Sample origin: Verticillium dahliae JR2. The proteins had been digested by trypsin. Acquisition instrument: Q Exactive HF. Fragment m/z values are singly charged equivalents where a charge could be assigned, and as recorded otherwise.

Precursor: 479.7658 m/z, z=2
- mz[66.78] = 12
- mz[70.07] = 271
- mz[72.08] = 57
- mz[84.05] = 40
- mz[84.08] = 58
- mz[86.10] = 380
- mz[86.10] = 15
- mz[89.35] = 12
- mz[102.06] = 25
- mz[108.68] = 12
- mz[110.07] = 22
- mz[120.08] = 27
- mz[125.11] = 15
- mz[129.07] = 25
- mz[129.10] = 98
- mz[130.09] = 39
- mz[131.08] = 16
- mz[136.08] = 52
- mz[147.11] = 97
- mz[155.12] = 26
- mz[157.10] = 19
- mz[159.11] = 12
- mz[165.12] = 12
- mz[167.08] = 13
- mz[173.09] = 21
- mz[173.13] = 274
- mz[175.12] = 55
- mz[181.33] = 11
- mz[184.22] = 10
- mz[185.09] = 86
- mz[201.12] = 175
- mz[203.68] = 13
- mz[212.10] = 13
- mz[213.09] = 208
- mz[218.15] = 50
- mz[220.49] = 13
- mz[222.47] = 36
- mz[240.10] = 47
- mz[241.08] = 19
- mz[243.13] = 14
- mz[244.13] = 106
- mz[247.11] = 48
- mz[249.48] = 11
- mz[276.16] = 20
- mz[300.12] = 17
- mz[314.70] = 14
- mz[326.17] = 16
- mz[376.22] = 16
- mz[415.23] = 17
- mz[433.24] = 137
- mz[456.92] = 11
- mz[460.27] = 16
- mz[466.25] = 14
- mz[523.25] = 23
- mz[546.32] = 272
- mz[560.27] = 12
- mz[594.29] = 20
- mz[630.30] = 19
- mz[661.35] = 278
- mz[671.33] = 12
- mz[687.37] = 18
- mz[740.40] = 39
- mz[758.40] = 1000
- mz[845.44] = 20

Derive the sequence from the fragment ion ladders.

The precursor, m/z 479.7658 with charge state 2+, has neutral mass 957.517 Da.

y series, reading in from the C-terminus, initial value water plus a proton (19.018):
y1 147.11: +128.09 = K
y2 218.15: +71.04 = A
y4 376.22: +158.07 = perhaps A + S, or G + T (order unknown)
y5 433.24: +57.02 = G
y6 546.32: +113.08 = L/I
y7 661.35: +115.03 = D
y8 758.40: +97.05 = P
y9 845.44: +87.04 = S
Interval from the last y ion to the full peptide (MH+): 113.08 = L/I

That gives LSPDLG<158.07>AK; these steps do not settle the rest. Read L as L or I.

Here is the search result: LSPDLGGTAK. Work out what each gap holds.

158.07 = GT (calculated 158.069)
Total: 957.513 Da calculated, 957.517 Da from the precursor.

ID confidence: 99%
What each peak is: 758.40 -> y_8, 86.10 -> imm. L/I, 661.35 -> y_7, 173.13 -> a_2, 546.32 -> y_6, 70.07 -> imm. P, 213.09 -> internal-PD, 201.12 -> b_2, 433.24 -> y_5, 129.10 -> y_1-H2O, 147.11 -> y_1, 185.09 -> internal-SP, 84.08 -> imm. K-NH3, 218.15 -> y_2, 130.09 -> y_1-NH3, 740.40 -> y_8-H2O, 173.09 -> internal-TA, 845.44 -> y_9, 157.10 -> internal-SP-CO, 415.23 -> y_5-H2O, 300.12 -> internal-SPD, 326.17 -> internal-PDL, 376.22 -> y_4, 167.08 -> internal-SP-H2O